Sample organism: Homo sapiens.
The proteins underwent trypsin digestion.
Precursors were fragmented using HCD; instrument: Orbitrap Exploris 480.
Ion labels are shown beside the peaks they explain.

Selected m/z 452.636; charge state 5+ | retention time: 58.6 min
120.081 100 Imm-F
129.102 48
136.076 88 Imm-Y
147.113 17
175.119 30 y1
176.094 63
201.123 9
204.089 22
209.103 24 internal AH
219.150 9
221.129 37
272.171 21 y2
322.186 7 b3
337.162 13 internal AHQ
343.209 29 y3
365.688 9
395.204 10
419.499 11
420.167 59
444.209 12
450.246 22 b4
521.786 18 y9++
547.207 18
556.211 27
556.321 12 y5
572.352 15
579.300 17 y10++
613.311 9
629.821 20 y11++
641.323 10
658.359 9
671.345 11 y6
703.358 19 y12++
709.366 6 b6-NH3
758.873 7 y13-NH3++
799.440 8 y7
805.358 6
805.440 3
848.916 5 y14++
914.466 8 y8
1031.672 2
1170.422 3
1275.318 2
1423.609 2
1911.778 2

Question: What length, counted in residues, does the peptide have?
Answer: Number of residues: 19.

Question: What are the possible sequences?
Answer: LAHQIYQFTDKDKDNVAPR, 99%

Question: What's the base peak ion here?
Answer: m/z 120.081 is identified as Imm-F, representing the immonium ion of phenylalanine.